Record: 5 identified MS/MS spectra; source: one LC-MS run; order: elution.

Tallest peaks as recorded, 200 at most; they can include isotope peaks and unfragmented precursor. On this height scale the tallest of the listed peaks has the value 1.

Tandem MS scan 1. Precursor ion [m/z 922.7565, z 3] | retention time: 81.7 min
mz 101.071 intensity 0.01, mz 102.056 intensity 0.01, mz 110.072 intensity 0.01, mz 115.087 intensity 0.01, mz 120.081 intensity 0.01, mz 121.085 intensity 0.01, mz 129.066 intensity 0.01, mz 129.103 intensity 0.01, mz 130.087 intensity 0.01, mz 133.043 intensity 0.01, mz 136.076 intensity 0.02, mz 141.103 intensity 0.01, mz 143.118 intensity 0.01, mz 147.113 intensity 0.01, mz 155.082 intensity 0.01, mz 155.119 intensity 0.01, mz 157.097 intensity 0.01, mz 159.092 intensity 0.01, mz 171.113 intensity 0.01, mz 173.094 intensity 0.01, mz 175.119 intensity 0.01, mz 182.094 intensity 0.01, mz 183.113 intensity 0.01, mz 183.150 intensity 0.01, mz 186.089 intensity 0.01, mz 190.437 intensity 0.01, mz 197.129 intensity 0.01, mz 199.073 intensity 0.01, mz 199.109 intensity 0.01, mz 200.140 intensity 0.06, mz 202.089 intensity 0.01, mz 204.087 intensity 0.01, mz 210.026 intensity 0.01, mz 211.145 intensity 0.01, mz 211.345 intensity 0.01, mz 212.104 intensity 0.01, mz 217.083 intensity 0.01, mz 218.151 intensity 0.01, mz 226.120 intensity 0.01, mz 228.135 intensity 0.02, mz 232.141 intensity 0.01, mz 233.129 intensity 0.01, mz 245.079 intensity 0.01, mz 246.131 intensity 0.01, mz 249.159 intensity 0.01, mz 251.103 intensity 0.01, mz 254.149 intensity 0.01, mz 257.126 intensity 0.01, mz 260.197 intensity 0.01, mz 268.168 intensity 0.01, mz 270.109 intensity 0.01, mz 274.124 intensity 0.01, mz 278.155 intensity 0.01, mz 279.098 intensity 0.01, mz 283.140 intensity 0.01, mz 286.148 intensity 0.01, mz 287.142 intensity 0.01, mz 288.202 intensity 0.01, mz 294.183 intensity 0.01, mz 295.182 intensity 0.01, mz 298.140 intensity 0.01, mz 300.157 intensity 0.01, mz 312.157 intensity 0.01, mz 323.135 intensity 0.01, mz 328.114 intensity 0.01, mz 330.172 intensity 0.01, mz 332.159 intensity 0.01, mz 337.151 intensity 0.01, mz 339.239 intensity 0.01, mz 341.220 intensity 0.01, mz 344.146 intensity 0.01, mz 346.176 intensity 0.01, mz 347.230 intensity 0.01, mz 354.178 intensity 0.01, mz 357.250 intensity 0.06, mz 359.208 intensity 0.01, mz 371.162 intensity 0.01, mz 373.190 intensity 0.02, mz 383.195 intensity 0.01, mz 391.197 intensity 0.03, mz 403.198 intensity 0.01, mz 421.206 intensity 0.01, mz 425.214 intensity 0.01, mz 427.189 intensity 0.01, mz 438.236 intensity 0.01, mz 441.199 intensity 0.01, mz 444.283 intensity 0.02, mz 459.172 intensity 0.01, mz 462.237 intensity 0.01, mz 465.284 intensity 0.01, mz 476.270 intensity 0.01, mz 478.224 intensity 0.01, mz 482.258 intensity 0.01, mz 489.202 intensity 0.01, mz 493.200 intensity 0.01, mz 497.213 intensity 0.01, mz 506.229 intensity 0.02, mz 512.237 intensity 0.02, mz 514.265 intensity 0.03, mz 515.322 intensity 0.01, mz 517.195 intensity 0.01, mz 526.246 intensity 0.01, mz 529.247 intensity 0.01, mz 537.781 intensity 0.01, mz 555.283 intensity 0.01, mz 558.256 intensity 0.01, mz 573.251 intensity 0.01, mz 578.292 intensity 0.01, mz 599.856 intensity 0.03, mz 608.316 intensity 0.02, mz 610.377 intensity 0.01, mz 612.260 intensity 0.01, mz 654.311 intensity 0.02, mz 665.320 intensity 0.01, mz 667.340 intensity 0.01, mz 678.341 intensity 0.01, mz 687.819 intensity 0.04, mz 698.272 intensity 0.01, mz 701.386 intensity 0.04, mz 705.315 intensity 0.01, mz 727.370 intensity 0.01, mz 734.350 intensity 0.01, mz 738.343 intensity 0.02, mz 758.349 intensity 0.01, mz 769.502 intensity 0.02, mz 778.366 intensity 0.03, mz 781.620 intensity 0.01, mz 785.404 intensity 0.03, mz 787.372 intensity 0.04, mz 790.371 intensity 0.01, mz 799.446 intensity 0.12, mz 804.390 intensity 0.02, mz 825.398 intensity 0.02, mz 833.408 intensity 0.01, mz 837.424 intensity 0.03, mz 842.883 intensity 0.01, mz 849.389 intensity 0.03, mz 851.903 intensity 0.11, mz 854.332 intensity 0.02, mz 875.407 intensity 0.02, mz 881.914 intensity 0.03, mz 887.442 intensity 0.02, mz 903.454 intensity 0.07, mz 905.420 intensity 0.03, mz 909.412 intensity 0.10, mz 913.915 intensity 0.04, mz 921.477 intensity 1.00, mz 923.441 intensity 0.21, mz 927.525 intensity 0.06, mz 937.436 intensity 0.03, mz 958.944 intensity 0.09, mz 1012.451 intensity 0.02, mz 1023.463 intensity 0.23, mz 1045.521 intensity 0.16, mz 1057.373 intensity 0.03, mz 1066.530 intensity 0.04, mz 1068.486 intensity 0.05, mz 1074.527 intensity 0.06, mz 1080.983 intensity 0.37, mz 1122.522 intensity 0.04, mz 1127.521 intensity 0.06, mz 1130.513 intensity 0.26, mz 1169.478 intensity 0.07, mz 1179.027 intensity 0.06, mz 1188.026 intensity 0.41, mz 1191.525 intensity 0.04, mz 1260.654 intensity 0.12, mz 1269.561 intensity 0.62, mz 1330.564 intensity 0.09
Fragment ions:
101.071,imm(Q)
102.056,imm(E)
129.103,y1-18
130.087,y1-17
136.076,imm(Y)
147.113,y1
183.150,internal PL-28
200.140,a2
211.145,internal PL
217.083,internal DE-28
228.135,b2
245.079,internal DE
249.159,y5-18(2+)
251.103,internal YD-28
260.197,y2
279.098,internal YD
339.239,y3-18
344.146,internal VDE
357.250,y3
373.190,b3-18
391.197,b3
444.283,y4
459.172,internal DVDE
489.202,b4-17
506.229,b4
514.265,y11-18(2+)
515.322,y5
701.386,y7
778.366,y15-18(2+)
787.372,y15(2+)
842.883,y16-18(2+)
851.903,y16(2+)
887.442,y9
909.412,y17(2+)
958.944,y18(2+)
1023.463,y19(2+)
1045.521,y11
1080.983,y20(2+)
1130.513,y21(2+)
1179.027,y22-18(2+)
1188.026,y22(2+)
1269.561,y23(2+)
Candidate peptides:
  NLYDVDEVDEQREDGTGEGEASPLK via the M+1 peak | 0.99
Molecular formula: C114H177N31O49; Explained intensity: 49%

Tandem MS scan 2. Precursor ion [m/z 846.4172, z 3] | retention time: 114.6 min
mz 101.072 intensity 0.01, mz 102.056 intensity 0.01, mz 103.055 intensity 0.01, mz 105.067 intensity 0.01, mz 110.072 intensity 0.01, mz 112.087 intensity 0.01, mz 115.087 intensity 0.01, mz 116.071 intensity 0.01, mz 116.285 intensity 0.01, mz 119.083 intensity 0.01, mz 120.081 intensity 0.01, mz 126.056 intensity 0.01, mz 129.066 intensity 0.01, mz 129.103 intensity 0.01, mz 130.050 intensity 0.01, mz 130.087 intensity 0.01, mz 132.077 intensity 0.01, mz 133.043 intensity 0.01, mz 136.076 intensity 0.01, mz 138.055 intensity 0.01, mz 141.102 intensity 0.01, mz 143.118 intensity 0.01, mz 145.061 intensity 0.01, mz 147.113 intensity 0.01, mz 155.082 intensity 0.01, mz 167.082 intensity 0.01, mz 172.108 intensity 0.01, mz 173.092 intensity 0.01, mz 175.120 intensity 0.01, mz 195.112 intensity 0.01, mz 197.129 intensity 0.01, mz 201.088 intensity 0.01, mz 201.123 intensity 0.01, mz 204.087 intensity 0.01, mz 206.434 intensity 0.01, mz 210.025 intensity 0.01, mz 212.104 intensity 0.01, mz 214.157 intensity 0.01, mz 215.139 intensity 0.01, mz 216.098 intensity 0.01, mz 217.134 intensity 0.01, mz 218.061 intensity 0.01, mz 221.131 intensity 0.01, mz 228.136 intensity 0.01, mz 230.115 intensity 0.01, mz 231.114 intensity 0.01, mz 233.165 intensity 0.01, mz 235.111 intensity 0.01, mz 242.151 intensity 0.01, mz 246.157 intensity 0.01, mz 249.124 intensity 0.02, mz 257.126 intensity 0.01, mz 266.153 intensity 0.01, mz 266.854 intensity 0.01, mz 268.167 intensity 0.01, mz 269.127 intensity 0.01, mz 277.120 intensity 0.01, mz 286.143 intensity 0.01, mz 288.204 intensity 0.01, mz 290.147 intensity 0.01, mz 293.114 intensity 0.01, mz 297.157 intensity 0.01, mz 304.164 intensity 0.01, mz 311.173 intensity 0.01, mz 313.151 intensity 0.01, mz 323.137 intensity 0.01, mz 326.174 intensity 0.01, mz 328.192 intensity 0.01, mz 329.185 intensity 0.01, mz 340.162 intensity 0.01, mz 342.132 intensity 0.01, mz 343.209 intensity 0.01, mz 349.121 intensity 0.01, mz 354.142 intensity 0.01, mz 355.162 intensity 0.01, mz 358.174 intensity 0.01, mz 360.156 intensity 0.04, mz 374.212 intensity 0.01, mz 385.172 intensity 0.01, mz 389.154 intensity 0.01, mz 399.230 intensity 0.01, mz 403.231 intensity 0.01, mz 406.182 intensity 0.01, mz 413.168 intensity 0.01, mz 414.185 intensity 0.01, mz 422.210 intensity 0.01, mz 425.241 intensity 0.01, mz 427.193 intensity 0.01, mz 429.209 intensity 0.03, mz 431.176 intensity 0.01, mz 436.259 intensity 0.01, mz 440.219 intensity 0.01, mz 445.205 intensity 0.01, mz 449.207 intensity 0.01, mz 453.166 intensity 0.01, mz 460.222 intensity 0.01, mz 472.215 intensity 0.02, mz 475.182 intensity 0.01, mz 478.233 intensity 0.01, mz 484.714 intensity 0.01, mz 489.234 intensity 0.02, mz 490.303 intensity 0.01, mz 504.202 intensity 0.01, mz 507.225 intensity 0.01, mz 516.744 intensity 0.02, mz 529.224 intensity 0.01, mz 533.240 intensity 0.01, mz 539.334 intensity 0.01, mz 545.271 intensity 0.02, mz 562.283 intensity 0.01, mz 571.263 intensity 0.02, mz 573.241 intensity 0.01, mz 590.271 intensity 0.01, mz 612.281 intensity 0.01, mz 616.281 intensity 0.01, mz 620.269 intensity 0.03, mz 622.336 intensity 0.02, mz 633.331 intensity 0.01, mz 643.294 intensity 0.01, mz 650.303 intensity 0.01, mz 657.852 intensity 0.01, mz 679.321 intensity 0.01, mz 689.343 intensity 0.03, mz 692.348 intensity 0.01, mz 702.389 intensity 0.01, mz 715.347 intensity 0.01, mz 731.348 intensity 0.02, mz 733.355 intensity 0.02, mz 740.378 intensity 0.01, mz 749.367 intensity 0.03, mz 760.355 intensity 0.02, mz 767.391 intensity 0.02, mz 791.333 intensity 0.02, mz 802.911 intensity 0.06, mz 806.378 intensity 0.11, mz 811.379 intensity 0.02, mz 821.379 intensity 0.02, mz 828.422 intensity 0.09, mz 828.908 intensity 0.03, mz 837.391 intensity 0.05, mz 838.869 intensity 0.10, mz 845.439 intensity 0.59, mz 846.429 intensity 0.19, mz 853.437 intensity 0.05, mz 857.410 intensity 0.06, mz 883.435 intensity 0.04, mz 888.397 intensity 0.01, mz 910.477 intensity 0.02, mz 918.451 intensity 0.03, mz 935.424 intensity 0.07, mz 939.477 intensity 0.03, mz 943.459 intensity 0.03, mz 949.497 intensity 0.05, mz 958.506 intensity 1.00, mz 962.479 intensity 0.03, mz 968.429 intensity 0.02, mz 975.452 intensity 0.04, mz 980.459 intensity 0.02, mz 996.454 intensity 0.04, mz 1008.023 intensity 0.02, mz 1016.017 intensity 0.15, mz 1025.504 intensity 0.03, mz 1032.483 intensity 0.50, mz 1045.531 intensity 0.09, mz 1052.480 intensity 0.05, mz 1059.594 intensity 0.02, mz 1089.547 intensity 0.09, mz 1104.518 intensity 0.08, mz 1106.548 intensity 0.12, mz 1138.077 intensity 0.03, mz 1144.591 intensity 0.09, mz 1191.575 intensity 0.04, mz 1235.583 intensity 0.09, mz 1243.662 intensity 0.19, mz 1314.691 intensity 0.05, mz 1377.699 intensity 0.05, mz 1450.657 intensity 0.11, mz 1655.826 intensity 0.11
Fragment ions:
102.056,imm(E)
112.087,imm(R-17)
120.081,imm(F)
145.061,b2
175.120,y1
304.164,y2
360.156,internal DPF
429.209,y8(2+)
472.215,y4-17
475.182,internal DPFD
489.234,y4
504.202,b5
539.334,internal PLTAR
689.343,y14(2+)
760.355,y7
767.391,y15(2+)
802.911,y16(2+)
853.437,y17(2+)
857.410,y8
949.497,y19-18(2+)
958.506,y19(2+)
1016.017,y20(2+)
1025.504,y10
1089.547,y21(2+)
1138.077,y22(2+)
Candidate peptides:
  SGDPFDPLTARPPSAPAPPSSANER via the M+3 peak | 0.99
Molecular formula: C109H168N32O38; Explained intensity: 31%

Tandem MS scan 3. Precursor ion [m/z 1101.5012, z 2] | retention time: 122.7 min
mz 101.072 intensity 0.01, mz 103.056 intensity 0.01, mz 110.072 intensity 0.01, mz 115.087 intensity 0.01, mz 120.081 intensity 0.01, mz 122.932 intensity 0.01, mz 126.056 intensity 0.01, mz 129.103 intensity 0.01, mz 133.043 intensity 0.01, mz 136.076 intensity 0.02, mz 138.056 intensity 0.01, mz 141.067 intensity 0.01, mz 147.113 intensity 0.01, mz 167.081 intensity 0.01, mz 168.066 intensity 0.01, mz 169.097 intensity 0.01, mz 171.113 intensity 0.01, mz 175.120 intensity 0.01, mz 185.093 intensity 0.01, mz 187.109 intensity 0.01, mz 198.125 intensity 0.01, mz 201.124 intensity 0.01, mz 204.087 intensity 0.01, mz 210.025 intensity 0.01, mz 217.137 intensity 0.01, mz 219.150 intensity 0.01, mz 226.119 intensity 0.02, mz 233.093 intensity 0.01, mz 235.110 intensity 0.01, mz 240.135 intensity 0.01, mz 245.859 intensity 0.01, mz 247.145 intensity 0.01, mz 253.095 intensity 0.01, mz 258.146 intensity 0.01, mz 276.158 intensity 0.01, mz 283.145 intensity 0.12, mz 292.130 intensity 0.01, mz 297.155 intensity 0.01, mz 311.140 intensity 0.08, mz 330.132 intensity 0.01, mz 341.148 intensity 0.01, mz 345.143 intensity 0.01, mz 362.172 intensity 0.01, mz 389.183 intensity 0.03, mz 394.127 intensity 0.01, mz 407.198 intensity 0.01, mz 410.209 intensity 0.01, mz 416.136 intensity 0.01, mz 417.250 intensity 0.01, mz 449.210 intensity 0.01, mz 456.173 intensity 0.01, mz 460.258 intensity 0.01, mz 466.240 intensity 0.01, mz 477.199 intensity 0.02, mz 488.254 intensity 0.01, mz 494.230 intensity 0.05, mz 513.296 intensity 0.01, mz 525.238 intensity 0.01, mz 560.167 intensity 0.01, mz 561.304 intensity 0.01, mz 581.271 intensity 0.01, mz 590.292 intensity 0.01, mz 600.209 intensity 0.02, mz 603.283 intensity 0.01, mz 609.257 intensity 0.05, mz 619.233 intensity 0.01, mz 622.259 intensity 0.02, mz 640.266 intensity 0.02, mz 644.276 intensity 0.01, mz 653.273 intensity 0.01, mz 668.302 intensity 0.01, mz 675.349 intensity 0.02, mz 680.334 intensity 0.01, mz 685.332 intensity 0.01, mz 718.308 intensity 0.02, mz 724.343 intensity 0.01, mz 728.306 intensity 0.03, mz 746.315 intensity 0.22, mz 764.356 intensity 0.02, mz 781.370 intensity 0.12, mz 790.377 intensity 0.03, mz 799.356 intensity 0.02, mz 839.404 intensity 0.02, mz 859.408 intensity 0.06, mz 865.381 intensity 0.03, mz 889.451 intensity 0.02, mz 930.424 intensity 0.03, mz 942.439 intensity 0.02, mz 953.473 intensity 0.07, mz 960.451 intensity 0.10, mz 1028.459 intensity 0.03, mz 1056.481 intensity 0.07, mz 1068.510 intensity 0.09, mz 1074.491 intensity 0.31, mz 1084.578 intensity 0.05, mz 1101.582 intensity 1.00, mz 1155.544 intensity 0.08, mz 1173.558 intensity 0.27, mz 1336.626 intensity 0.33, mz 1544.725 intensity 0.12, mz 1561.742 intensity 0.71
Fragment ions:
101.072,imm(Q)
110.072,imm(H)
120.081,imm(F)
129.103,y1-18
136.076,imm(Y)
147.113,y1
198.125,internal PQ-28
219.150,internal FV-28
226.119,internal PQ
247.145,internal FV
253.095,internal HD
258.146,y2-18
276.158,y2
283.145,a2
292.130,internal QY
311.140,b2
330.132,internal VDD
341.148,internal DPQ
362.172,internal FVD
389.183,y3-18
407.198,y3
410.209,b3
456.173,internal DDPQ
466.240,internal NTLH
477.199,y4-17
488.254,internal PQYV
494.230,y4
525.238,b4
609.257,y5
622.259,b5-18
640.266,b5
724.343,y12-17(2+)
728.306,y6-18
746.315,y6
781.370,y13(2+)
859.408,y7
865.381,b7
942.439,y8-18
960.451,y8
1056.481,y9-18
1074.491,y9
1155.544,y10-18
1173.558,y10
1336.626,y11
1544.725,y13-17
1561.742,y13
Candidate peptides:
  YFVDDPQYVNTLHDSMEK via the M+1 peak | 0.99
Molecular formula: C98H141N23O33S; Explained intensity: 65%

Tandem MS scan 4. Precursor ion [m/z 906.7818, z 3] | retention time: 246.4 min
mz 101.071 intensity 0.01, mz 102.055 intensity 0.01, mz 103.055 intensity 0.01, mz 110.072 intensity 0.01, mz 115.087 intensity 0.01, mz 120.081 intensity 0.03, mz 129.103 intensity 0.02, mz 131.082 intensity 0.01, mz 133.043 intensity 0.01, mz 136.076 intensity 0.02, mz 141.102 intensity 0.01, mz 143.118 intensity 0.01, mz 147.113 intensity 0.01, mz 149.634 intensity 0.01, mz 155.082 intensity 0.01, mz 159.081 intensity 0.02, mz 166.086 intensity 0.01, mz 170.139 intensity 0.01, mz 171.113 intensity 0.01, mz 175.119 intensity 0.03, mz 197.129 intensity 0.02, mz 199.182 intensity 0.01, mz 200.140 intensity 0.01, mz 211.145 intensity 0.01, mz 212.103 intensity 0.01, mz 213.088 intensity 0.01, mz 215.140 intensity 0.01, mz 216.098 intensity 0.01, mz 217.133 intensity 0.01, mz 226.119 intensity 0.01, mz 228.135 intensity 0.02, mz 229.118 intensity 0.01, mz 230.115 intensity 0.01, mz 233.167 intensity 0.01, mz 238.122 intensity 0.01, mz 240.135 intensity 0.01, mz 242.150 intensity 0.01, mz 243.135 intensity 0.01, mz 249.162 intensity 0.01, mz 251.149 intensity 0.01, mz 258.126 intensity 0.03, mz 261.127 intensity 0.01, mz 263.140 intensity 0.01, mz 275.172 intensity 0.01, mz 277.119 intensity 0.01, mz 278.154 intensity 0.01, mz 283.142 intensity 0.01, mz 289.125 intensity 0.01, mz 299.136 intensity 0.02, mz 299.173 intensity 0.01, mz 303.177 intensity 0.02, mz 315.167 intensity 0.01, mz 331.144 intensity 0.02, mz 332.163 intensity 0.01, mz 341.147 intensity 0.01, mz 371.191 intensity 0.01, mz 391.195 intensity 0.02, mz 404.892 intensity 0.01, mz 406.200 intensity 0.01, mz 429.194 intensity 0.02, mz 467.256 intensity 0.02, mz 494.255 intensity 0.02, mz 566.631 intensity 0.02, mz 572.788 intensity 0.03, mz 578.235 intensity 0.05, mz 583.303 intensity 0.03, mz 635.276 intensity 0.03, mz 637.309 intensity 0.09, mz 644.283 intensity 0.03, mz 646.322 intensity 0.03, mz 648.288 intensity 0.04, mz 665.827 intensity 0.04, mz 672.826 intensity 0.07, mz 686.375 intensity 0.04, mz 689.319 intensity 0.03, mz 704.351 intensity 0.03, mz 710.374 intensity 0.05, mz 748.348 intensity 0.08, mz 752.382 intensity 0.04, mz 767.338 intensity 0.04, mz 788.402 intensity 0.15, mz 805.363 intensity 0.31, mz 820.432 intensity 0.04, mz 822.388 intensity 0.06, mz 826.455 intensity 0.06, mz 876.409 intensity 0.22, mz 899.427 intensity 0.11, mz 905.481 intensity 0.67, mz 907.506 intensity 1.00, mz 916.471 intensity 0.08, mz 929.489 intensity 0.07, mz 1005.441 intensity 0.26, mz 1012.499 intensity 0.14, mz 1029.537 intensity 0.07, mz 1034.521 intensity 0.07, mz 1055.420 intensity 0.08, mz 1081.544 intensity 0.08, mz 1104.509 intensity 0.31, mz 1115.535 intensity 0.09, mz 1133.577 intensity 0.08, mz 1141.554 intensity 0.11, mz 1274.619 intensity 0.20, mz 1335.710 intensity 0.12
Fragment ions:
102.055,imm(E)
120.081,imm(F)
131.082,a2
133.043,imm(C(cam))
143.118,internal AV-28
171.113,internal AV
175.119,y1
212.103,internal PN
228.135,internal AVG
229.118,internal LD
277.119,internal FE
278.154,a3
283.142,internal PNA
299.173,internal AGGL
303.177,y3
331.144,internal GLC[Carbamidomethyl]
371.191,internal AALD
572.788,b11(2+)
578.235,y5
637.309,b12(2+)
672.826,b13(2+)
748.348,y7
805.363,y8
876.409,y9
899.427,b9-17
1005.441,y10
1012.499,b10-17
1029.537,b10
1104.509,y11
1141.554,b23-18(2+)
1274.619,y13
Candidate peptides:
  SAFEKPNAALDEAVGIVEAGGLC[Carbamidomethyl]DAGR via the M+1 peak | 0.99
Molecular formula: C115H185N33O41S; Explained intensity: 39%

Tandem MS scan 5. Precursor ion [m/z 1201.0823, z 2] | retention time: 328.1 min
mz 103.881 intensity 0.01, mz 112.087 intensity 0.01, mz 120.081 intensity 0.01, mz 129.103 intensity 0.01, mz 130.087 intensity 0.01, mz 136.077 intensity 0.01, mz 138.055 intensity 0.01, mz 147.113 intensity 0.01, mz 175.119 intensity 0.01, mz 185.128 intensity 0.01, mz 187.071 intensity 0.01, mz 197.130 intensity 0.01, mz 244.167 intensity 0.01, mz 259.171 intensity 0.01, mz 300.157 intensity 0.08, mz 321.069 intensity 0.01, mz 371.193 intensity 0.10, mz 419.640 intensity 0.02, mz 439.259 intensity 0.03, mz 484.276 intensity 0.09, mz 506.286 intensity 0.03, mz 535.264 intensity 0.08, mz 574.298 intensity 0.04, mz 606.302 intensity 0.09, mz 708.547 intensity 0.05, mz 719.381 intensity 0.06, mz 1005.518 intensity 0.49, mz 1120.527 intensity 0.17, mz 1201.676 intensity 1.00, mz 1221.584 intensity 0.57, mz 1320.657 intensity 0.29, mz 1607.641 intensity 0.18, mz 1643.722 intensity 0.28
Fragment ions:
112.087,imm(R-17)
136.077,imm(Y)
175.119,y1
185.128,internal AL
187.071,b2
300.157,b3
321.069,internal C[Carbamidomethyl]C[Carbamidomethyl]
371.193,b4
484.276,b5
535.264,y4
606.302,y5
719.381,y6
1005.518,y9
1120.527,y10
1221.584,y11
1320.657,y12
1643.722,y14
Candidate peptides:
  DALALLC[Carbamidomethyl]C[Carbamidomethyl]YVTDGTQLASLC[Carbamidomethyl]R via the M+1 peak | 0.99
Molecular formula: C100H166N28O34S3; Explained intensity: 62%

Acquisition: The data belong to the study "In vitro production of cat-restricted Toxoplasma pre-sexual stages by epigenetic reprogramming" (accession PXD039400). Species listed for the study: Homo sapiens and Toxoplasma gondii RH. Sample conditions: strain: RH AP2XII-1 mAID / AP2XI-2 mAID; material: infected human foreskin fibroblast cells; genotype: AP2XII-1 and AP2XI-2 conditional double knockdown (auxin-inducible degron); treatment: indole-3-acetic acid (AP2 depletion); time: 48 h; medium: DMEM with 10% fetal bovine serum. Enzymatic digestion was performed using trypsin. Acquired on Q Exactive HF.